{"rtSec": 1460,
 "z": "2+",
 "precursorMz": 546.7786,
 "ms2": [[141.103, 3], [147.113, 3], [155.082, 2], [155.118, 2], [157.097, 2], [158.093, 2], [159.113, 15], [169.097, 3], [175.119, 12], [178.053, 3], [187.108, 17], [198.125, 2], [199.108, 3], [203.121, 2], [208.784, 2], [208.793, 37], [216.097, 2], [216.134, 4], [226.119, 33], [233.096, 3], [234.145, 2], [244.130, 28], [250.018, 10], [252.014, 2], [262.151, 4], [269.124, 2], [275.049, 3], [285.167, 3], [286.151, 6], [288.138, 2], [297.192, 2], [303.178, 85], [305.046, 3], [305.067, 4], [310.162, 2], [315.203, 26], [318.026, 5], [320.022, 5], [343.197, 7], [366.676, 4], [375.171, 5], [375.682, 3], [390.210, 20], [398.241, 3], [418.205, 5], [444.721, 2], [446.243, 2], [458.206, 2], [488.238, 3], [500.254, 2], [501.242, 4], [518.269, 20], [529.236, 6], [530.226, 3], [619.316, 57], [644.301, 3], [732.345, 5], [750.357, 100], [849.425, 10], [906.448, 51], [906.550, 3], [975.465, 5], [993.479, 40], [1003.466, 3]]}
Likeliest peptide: VSGVMTQGASR
Confidence in the match: near certain
PTMs: none; Calculated mass: 1091.5393 Da; Error: +3.0 ppm; Backbone bonds with an ion: 9 of 10; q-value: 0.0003; Residues the ladder does not order: G8-A9
Identified fragments: 157.097 -> internal GV, 158.093 -> y(1)-17, 159.113 -> a(2), 169.097 -> b(2)-18, 175.119 -> y(1), 187.108 -> b(2), 216.097 -> internal GAS, 216.134 -> a(3), 226.119 -> b(3)-18, 233.096 -> internal MT, 244.130 -> b(3), 262.151 -> y(2), 288.138 -> internal GVM, 310.162 -> y(6)(2+), 315.203 -> a(4), 343.197 -> b(4), 366.676 -> y(7)-18(2+), 375.171 -> internal SGVM, 375.682 -> y(7)(2+), 390.210 -> y(4), 444.721 -> y(9)-18(2+), 488.238 -> y(10)-18(2+), 500.254 -> y(5)-18, 501.242 -> y(5)-17, 518.269 -> y(5), 619.316 -> y(6), 732.345 -> y(7)-18, 750.357 -> y(7), 849.425 -> y(8), 906.448 -> y(9), 975.465 -> y(10)-18, 993.479 -> y(10)

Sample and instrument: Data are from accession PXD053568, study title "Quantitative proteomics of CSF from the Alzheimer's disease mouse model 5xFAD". The sample was sourced from Mus musculus. Sample conditions: material: cerebrospinal fluid. Proteins were cut into peptides with trypsin. Tandem mass spectra were obtained on Q Exactive HF by means of HCD fragmentation.